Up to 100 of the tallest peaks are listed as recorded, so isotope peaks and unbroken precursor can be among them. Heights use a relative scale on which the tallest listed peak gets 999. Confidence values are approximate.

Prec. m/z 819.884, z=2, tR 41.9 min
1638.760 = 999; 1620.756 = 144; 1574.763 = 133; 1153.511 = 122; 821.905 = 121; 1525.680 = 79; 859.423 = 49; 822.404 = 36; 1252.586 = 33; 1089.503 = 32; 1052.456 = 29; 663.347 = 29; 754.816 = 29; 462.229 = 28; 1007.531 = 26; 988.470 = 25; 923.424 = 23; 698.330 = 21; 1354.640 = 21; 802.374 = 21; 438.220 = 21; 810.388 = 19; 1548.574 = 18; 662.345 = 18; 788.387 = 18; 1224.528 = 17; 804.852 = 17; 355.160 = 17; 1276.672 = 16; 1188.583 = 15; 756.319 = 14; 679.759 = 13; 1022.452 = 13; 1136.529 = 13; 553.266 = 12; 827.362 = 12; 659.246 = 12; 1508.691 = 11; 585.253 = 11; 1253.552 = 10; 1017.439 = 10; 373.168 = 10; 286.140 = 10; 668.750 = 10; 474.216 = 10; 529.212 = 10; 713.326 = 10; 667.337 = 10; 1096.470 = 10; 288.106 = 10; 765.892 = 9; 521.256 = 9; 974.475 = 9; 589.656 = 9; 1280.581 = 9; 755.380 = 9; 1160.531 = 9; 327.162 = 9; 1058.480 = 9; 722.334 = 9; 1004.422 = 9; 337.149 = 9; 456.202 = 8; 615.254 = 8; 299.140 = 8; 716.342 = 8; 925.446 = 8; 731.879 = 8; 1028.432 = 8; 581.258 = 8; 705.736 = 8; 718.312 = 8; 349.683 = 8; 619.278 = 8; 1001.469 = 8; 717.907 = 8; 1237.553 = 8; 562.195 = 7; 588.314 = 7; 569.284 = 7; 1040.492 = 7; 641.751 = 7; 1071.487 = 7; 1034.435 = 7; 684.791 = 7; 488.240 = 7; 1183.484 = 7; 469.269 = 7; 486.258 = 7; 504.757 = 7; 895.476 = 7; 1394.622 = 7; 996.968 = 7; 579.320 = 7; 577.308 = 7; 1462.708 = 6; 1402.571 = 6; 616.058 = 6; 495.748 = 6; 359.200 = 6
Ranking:
1. IN(deam)GTVTENM(ox)SLTDAR (95%)
Mods: deamidation on N2 and oxidation on M9; Calculated mass: 1637.7567 Da; Bonds covered: 8 of 14; Taxon: Homo sapiens; Observed mass: 1637.753 Da; Order not fixed by the main ion series: N2-G3, N8-M9, S10-L11, T12-R15
Marked peaks:
- 462.23: y4
- 662.35: y6
- 923.42: y8
- 1052.46: y9
- 1153.51: y10
- 1252.59: y11
- 1525.68: y14
- 286.14: b3
- 486.26: b5
- 716.34: b7
- 859.42: y8-CH4SO
- 988.47: y9-CH4SO
- 1188.58: y11-CH4SO
- 698.33: b7-H2O
- 1638.76: precursor

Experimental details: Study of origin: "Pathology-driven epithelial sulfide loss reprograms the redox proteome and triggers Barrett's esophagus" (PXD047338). The sample derives from Homo sapiens. Experimental condition: material: esophageal biopsy. Digestion protease: trypsin. Which instrument? timsTOF Pro 2.